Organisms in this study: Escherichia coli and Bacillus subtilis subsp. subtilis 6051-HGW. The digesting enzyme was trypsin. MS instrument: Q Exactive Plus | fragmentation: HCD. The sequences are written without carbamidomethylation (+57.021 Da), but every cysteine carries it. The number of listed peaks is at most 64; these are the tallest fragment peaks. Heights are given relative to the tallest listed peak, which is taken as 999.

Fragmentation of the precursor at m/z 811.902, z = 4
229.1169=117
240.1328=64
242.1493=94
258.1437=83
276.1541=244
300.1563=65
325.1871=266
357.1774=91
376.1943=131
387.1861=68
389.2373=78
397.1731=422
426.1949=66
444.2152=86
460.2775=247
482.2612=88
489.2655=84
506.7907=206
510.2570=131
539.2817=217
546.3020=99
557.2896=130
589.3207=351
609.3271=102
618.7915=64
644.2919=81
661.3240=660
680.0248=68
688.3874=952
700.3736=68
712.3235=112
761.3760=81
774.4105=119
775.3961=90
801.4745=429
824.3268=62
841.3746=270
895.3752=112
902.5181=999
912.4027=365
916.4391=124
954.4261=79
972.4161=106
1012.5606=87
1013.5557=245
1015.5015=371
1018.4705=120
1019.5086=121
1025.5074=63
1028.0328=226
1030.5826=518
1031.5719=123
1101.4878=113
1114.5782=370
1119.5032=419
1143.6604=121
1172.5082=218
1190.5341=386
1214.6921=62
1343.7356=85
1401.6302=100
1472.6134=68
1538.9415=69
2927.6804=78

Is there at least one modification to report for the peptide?
Yes - deamidation on N3.

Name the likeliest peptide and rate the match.
#1 GLN[Deamidated]TAVGDEGGFAPNLGSNEEALQTIVEAIEK, 95%

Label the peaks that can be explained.
276.1541 [y2], 389.2373 [y3], 460.2775 [y4], 589.3207 [y5], 688.3874 [y6], 801.4745 [y7], 902.5181 [y8], 1030.5826 [y9], 1143.6604 [y10], 1214.6921 [y11], 1343.7356 [y12], 1028.0328 [y19^2], 387.1861 [b4], 557.2896 [b6], 972.4161 [b11], 1119.5032 [b12], 1190.5341 [b13], 1401.6302 [b15], 1012.5606 [y9-H2O], 1013.5557 [y9-NH3], 506.7907 [y9-H2O^2], 1019.5086 [y19-NH3^2], 539.2817 [b6-H2O], 712.3235 [b8-NH3], 954.4261 [b11-H2O], 1101.4878 [b12-H2O], 1172.5082 [b13-H2O], 258.1437 [a3], 229.1169 [int(LN[Deamidated])], 242.1493 [int(LQ)], 300.1563 [int(VEA)], 325.1871 [int(PNL)]

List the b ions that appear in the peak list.
b4, b6, b11, b12, b13 and b15.

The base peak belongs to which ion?
The peak at m/z 902.5181 is assigned to y8, which represents the last 8 residues (TIVEAIEK), charge 1+.

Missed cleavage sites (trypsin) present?
No, none.